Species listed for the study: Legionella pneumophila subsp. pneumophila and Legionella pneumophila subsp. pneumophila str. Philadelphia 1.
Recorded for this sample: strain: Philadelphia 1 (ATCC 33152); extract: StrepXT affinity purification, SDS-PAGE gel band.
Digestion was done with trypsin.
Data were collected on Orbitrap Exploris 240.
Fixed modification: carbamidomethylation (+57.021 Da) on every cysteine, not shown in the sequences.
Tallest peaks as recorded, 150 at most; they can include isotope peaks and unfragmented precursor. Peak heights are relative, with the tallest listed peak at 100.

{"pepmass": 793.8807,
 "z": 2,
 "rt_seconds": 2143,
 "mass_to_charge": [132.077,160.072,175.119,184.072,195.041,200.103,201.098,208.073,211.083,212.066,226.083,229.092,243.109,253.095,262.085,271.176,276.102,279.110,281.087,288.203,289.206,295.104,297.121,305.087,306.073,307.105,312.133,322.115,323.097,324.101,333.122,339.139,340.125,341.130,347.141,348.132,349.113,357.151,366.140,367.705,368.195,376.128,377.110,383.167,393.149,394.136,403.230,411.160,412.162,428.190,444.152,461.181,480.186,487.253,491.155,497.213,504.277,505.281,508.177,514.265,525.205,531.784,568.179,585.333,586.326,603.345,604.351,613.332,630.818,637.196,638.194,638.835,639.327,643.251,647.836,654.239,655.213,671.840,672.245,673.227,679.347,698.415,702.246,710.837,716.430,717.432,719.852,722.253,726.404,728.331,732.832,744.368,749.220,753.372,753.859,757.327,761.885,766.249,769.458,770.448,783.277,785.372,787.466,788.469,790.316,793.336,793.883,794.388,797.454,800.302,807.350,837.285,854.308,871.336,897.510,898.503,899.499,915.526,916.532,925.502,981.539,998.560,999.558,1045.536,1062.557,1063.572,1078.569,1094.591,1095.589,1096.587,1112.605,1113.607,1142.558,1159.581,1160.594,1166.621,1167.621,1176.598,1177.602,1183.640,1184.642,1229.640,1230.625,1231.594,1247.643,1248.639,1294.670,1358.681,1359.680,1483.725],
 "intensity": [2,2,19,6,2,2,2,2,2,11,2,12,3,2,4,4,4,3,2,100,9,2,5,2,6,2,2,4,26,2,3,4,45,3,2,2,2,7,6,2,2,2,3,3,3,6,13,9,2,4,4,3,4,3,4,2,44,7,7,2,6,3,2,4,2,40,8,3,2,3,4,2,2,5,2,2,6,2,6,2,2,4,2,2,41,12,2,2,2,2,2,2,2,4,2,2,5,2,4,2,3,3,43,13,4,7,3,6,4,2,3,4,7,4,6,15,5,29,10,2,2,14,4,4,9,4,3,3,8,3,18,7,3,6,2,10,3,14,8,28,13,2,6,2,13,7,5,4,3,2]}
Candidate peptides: {"NNQ[Ammonia-loss]ANM[Oxidation]QALVTDLR": "70%"}
Observed mass: 1585.747 Da
Assignments: 288.203 = y2, 340.125 = b3, 504.277 = y4, 787.466 = y7, 716.430 = y6, 603.345 = y5, 915.526 = y8, 1183.640 = y11-64, 323.097 = b3-17, 175.119 = y1, 1112.605 = y10-64, 898.503 = y8-17, 1176.598 = y10, 998.560 = y9-64, 403.230 = y3, 788.469 = y7 isotope, 1247.643 = y11, 1184.642 = y11-64 isotope, 717.432 = y6 isotope, 229.092 = b2, 212.066 = b2-17, 916.532 = y8 isotope, 411.160 = b4, 1062.557 = y9, 289.206 = y2 isotope, 1177.602 = y10 isotope, 604.351 = y5 isotope, 1113.607 = y10-64 isotope, 1248.639 = y11 isotope, 508.177 = b5-17, 854.308 = b8-17, 505.281 = y4 isotope, 655.213 = b6-17, 394.136 = b4-17, 525.205 = b5, 1159.581 = y10-17, 897.510 = y8-18, 672.245 = b6, 899.499 = y8-17 isotope, 297.121 = NQ[Ammonia-loss]A internal, 1294.670 = y12-64, 761.885 = prec-64^2+, 871.336 = b8, 1045.536 = y9-17, 698.415 = y6-18, 271.176 = y2-17, 999.558 = y9-64 isotope, 276.102 = M[Oxidation]Q internal, 769.458 = y7-18, 322.115 = b3-18, 1358.681 = y12, 585.333 = y5-18, 444.152 = Q[Ammonia-loss]ANM[Oxidation] internal, 262.085 = NM[Oxidation] internal, 341.130 = b3 isotope, 383.167 = a4, 487.253 = y4-17, 393.149 = b4-18, 783.277 = b7-17, 531.784 = y9^2+, 461.181 = ANM[Oxidation]Q internal, 1359.680 = y12 isotope, 333.122 = ANM[Oxidation] internal, 785.372 = prec-17^2+, 793.883 = prec^2+, 324.101 = b3-17 isotope, 200.103 = QA internal, 211.083 = b2-18, 800.302 = b7, 1229.640 = y11-18, 226.083 = NQ[Ammonia-loss] internal, 497.213 = a5, 201.098 = a2, 412.162 = b4 isotope, 1160.594 = y10-17 isotope, 312.133 = a3